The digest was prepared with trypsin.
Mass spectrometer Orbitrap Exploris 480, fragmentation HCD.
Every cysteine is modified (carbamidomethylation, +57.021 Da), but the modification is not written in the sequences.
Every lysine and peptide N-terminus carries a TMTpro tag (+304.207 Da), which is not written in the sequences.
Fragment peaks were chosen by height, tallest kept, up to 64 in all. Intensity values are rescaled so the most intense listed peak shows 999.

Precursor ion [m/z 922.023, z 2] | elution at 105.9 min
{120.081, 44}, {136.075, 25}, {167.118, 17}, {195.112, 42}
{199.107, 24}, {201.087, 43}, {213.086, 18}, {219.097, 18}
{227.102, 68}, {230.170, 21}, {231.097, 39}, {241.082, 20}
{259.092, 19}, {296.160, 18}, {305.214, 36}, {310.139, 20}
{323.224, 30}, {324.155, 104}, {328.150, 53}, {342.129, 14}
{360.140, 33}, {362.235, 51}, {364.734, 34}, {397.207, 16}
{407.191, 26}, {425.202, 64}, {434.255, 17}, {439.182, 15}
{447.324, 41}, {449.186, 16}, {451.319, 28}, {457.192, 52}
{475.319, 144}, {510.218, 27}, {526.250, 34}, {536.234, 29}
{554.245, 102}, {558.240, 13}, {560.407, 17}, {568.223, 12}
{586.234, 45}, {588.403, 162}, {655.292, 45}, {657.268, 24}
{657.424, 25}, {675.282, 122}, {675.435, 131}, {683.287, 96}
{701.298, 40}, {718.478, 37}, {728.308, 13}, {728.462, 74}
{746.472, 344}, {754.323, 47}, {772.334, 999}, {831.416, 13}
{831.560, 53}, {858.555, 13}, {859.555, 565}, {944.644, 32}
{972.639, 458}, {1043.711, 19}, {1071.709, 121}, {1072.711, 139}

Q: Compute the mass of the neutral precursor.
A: Applying (m/z − 1.00728) × 2 yields 1842.031 Da.

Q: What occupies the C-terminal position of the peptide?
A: Alanine (A).

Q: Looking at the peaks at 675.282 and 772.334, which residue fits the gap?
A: The gap equals 97.052 and corresponds to proline (P), which has a residue mass of 97.053.

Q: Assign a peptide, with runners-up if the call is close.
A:
  GIISALLVPPETEEA, probability 0.99

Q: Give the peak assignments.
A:
- int. PP-CO, 167.118
- int. PP, 195.112
- int. PE-CO, 199.107
- y2-H2O, 201.087
- int. ET-H2O, 213.086
- y2, 219.097
- int. PE, 227.102
- int. ET, 231.097
- int. EE-H2O, 241.082
- int. EE, 259.092
- whole tag, 305.214
- int. PET-H2O, 310.139
- int. PPE, 324.155
- int. PET, 328.150
- int. ETE-H2O, 342.129
- int. ETE, 360.140
- b1, 362.235
- int. PPET, 425.202
- a2, 447.324
- y4, 449.186
- int. PETE, 457.192
- b2, 475.319
- int. PPETE, 554.245
- a3, 560.407
- int. PETEE, 586.234
- b3, 588.403
- y6-H2O, 657.268
- b4-H2O, 657.424
- y6, 675.282
- b4, 675.435
- int. PPETEE, 683.287
- a5, 718.478
- b5-H2O, 728.462
- b5, 746.472
- y7-H2O, 754.323
- y7, 772.334
- a6, 831.560
- b6, 859.555
- a7, 944.644
- b7, 972.639
- a8, 1043.711
- b8, 1071.709
- b8 13C, 1072.711

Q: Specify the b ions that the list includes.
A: b1, b2, b3, b4, b5, b6, b7 and b8.

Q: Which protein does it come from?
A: Apolipoprotein B-100 (APOB, P04114), residues 159 to 173.

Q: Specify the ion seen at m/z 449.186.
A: The identity of the m/z 449.186 peak is y4: the last 4 residues (TEEA), charge 1+.